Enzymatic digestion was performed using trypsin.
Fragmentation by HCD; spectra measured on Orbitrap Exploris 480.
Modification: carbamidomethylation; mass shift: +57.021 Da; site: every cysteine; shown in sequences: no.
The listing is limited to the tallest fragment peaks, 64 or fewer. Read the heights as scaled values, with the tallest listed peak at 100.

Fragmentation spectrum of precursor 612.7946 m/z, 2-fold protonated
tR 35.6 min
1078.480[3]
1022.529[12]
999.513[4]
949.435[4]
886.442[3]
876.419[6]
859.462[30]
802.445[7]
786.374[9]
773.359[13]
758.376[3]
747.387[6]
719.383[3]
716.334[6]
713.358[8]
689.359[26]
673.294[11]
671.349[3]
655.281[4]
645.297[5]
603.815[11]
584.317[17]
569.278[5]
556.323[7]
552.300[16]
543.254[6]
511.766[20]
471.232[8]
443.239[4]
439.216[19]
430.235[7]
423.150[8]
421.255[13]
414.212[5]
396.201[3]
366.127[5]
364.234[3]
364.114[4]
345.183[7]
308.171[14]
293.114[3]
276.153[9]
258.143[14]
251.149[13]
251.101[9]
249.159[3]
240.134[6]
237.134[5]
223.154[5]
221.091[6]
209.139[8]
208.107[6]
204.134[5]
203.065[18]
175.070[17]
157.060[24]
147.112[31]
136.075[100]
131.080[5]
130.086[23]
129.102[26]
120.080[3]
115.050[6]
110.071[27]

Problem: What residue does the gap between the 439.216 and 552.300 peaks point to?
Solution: Here the gap is 113.084, a match for leucine or isoleucine (L/I) with its residue mass of 113.084.

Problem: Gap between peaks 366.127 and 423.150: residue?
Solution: Observed difference: 57.023. Matching residue: glycine (G). Residue mass: 57.021.

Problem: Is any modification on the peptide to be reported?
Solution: No, there is none to report.

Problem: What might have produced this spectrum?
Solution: SDYGLHLYEK (high, 99%)

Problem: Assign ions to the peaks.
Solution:
110.071 immonium H
129.102 y1-18
130.086 y1-17
136.075 immonium Y
147.112 y1
175.070 a2
203.065 b2
221.091 int. YG
223.154 int. LH-28
251.149 int. LH
258.143 y2-18
276.153 y2
293.114 int. YE
308.171 int. GLH
345.183 y5^2+
364.234 int. LHL
366.127 b3
414.212 int. HLY
421.255 int. GLHL
423.150 b4
430.235 y7^2+
439.216 y3
471.232 int. YGLH
511.766 y8^2+
543.254 int. HLYE
552.300 y4
569.278 y9^2+
645.297 a6
655.281 b6-18
671.349 y5-18
673.294 b6
689.359 y5
758.376 a7
786.374 b7
802.445 y6
859.462 y7
949.435 b8
1022.529 y8
1078.480 b9

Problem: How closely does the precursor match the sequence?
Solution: Compared with the calculated m/z (612.7984), the error amounts to -6.2 ppm.

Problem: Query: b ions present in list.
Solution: b2, b3, b4, b6, b7, b8 and b9.

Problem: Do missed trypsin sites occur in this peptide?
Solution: Count: 0.